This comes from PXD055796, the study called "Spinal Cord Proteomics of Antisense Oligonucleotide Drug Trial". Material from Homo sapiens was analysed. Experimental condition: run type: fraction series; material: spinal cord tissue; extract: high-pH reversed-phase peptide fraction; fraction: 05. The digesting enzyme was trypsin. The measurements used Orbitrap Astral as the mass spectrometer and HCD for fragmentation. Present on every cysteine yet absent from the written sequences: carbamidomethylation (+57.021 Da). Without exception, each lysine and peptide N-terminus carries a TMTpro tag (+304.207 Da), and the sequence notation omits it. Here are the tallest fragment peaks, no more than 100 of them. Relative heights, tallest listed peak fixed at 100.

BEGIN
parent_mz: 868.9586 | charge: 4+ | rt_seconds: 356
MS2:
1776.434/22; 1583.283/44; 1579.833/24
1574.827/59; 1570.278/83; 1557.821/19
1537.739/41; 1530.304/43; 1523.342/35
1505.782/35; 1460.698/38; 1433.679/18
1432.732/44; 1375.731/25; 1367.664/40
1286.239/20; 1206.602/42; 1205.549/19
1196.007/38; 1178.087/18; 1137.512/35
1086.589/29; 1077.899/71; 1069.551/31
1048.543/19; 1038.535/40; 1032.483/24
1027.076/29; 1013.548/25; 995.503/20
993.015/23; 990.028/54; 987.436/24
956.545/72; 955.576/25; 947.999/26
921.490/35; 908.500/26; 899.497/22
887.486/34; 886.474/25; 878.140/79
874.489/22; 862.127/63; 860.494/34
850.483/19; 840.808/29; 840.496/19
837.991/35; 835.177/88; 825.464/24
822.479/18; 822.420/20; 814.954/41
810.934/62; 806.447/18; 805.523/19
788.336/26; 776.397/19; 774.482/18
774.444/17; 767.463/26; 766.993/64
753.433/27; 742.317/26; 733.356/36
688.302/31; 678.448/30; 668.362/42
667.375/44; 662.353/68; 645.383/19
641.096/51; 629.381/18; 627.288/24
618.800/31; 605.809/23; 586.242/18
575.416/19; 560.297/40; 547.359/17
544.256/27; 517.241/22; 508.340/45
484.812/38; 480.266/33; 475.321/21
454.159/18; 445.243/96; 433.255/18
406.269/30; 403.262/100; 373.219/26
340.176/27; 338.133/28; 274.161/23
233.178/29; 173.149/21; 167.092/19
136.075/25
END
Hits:
  EPMNLASQMNKPGMQESADKPTR	probable
Modified residues: only the fixed ones; Formula: C128[13C]21H249N35[15N]6O46S3; Calculated mass: 3471.8094 Da; Mass error: -1.2 ppm; Matched intensity: 16%; Cleavages seen: 8 of 22; Protein match: Protein SCAI (SCAI, Q8N9R8); Position in protein: 307-329; Taxon: Homo sapiens; Residues whose order the peaks leave open: E1-M3, A6-N10, P12-M14, Q15-D19, P21-R23
Peaks accounted for:
mz,ion
373.219,y3
403.262,y4++
406.269,a1
662.353,b3
668.362,y9++
776.397,b4
805.523,y4
810.934,y12++
862.127,y18+++
995.503,b13-NH3++
1027.076,y13++
1069.551,b14++
1505.782,y11-H2O